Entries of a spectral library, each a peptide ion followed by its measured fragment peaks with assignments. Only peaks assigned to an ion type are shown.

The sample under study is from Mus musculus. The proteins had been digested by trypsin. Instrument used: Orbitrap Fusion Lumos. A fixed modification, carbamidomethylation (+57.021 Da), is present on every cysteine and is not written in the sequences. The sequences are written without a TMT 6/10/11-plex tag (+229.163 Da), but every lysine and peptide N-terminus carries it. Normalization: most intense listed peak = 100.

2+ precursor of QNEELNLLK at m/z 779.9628
230.170 100 tag ion
244.092 5 int NE
330.233 19 a1
358.229 27 b1
373.135 5 int NEE
376.275 66 y1
444.278 5 a2
472.271 16 b2
486.220 4 int NEEL
489.359 34 y2
573.319 16 a3
601.314 22 b3
602.443 16 y3
702.362 21 a4
716.487 25 y4
730.356 53 b4
770.957 13 prec-H2O++
771.450 35 prec-NH3++
815.447 10 a5
829.571 17 y5
843.440 27 b5
929.486 7 a6
940.457 8 b6-NH3
940.602 4 y6-H2O
957.483 52 b6
958.614 16 y6
1042.572 11 a7
1053.543 4 b7-NH3
1070.567 32 b7
1087.657 9 y7
1183.652 16 b8
1201.692 16 y8
Posterior probability: 0.99

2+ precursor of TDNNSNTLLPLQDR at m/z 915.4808
158.092 13 y1-NH3
175.118 75 y1
230.170 100 tag ion
331.217 17 b1
339.203 11 int PLQ
446.244 47 b2
514.267 10 y4-NH3
611.312 27 y5-NH3
628.340 52 y5
674.330 13 b4
761.363 17 b5
875.406 19 b6
958.439 12 b7-H2O
976.447 12 b7
1089.538 34 b8
1202.622 21 b9
1384.714 18 y12
Posterior probability: 0.99

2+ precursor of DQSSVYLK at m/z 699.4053
136.075 6 imm(Y)
230.170 100 tag ion
345.196 32 b1
376.275 38 y1
445.260 11 a2
473.255 9 b2
489.359 19 y2
532.293 7 a3
560.288 12 b3
629.308 9 b4-H2O
647.319 20 b4
652.422 24 y3
690.401 11 prec-H2O++
718.392 13 a5
728.377 8 b5-H2O
746.388 24 b5
751.489 7 y4
838.523 7 y5
909.450 30 b6
1022.533 11 b7
1053.614 8 y7
Posterior probability: 0.99